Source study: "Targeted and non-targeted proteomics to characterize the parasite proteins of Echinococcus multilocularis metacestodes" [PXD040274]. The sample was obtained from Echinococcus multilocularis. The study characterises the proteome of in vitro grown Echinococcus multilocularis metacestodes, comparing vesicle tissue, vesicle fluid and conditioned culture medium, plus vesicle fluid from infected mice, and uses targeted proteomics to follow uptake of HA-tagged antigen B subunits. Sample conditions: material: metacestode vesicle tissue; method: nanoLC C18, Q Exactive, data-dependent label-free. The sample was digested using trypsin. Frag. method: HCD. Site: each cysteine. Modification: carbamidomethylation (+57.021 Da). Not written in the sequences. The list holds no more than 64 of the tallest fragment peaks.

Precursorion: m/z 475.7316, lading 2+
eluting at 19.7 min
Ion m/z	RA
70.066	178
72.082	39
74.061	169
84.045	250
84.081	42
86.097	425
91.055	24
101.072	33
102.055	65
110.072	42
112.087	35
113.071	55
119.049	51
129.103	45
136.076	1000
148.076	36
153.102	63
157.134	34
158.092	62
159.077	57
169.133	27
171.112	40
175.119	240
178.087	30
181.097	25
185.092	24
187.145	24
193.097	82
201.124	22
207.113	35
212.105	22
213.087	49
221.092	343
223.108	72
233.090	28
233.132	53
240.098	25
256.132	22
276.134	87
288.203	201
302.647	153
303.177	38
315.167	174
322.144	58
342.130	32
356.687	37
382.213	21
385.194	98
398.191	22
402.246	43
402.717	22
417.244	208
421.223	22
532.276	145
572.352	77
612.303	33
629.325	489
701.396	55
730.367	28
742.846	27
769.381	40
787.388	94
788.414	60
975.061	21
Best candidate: YGTPDELR (very strong)
Theoretical neutral mass: 949.4505 Da
Precursor mass error: -2.0 ppm
Explained intensity: 75%
Bonds covered: 7 of 7
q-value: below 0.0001
From protein: 1,4-alpha-glucan branching enzyme (EmuJ_000239850, A0A087W1Q2)
Organism: Echinococcus multilocularis
Measured neutral mass: 949.449 Da
Annotation: 70.07 -> P immonium; 74.06 -> T immonium; 84.05 -> E-H2O immonium; 86.10 -> L/I immonium; 102.06 -> E immonium; 112.09 -> R-NH3 immonium; 136.08 -> Y immonium; 158.09 -> y1-NH3; 159.08 -> int GT; 175.12 -> y1; 185.09 -> int PD-CO; 193.10 -> a2; 213.09 -> int PD; 221.09 -> b2; 288.20 -> y2; 315.17 -> y5^2+; 322.14 -> b3; 342.13 -> int PDE; 356.69 -> y6-H2O^2+; 385.19 -> y7-H2O^2+; 417.24 -> y3; 532.28 -> y4; 612.30 -> y5-NH3; 629.33 -> y5; 730.37 -> y6; 769.38 -> y7-H2O; 787.39 -> y7
Likely co-fragmented peptide: YSEGLVGAR (2+), giving 303.18 -> y3; 402.25 -> y4; 572.35 -> y6; 701.40 -> y7